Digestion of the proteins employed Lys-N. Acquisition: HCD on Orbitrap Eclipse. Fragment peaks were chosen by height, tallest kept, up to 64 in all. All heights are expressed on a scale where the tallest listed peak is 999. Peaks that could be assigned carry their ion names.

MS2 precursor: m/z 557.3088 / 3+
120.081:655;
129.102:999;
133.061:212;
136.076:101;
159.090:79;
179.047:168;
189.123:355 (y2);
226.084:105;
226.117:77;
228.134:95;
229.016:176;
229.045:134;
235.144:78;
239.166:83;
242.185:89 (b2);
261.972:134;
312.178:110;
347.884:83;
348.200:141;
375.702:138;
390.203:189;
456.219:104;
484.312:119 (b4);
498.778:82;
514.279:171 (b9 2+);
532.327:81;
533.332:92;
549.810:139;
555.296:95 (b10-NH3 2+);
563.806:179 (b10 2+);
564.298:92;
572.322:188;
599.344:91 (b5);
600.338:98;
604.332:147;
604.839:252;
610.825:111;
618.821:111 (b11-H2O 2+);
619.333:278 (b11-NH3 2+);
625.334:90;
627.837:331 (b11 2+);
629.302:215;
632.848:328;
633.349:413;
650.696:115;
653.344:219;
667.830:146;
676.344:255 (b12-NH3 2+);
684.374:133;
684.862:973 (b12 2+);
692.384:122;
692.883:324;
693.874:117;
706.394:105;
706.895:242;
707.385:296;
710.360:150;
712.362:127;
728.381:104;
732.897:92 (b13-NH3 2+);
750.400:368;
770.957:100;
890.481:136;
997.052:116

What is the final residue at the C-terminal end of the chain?
Valine, symbol V.

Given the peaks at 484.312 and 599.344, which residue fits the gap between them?
A gap of 115.032 fits aspartate (D), residue mass 115.027.

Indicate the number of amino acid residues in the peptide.
The peptide is 15 residues long.

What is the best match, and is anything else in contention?
KLLEDKNGEVQNLAV
Est. probability: 99%

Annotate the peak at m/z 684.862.
m/z 684.862 is assigned as b12 2+, that is, the first 12 residues (KLLEDKNGEVQN), charge 2+.

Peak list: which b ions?
b2, b4, b5, b9, b10, b11 and b12.